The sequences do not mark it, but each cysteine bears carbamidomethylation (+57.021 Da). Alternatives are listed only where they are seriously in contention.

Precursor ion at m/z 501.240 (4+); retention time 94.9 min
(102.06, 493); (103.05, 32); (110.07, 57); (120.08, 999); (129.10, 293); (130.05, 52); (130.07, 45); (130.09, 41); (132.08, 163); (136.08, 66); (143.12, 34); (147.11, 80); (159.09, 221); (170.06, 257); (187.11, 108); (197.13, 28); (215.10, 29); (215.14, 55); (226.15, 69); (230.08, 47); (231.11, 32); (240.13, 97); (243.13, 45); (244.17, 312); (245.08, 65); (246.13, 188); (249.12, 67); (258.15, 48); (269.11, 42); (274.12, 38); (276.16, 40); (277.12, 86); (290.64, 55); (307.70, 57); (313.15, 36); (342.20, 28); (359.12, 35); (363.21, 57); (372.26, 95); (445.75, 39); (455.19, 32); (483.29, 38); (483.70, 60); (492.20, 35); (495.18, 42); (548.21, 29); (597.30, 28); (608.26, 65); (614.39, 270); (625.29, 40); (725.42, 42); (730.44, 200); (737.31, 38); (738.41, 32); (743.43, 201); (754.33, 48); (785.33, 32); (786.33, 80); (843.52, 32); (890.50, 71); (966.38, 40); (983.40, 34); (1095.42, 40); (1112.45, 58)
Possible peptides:
* WMHGLENDEFEIEKPK - 0.99
Formula: C90H132N22O28S | Calculated mass: 2000.9302 Da | Share of listed intensity explained: 72% | Cleavages seen: 10 of 15 | Taxon: Homo sapiens | Observed mass: 2000.931 Da | Residues the ladder does not order: W1-H3, G4-L5, N7-D8, I12-E13
Interpreted peaks:
120.08: imm F
102.06: imm E
244.17: y2
129.10: y1-18
614.39: y5
159.09: imm W
743.43: y6
240.13: EK-18 internal
372.26: y3
277.12: EF internal
147.11: y1
890.50: y7
226.15: y2-18
249.12: EF-28 internal
245.08: DE internal
483.70: b8-17^2+
1112.45: b9
363.21: y6-18^2+
307.70: y5^2+
110.07: imm H
215.14: LE-28 internal
754.33: b6
258.15: EK internal
230.08: ND internal
243.13: LE internal
269.11: MH internal
725.42: y6-18
130.09: y1-17
966.38: b8-17
1095.42: b9-17
625.29: b5
445.75: y7^2+
483.29: y4-18
492.20: b8^2+
359.12: END internal
983.40: b8
455.19: b3
548.21: b9-17^2+
597.30: a5

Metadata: The sample originates from Homo sapiens. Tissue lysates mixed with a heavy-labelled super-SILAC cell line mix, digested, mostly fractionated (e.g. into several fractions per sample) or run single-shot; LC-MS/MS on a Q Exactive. Sample conditions: strain: MCF7; material: cell line. Proteins were digested with trypsin. MS2 fragmentation method: HCD.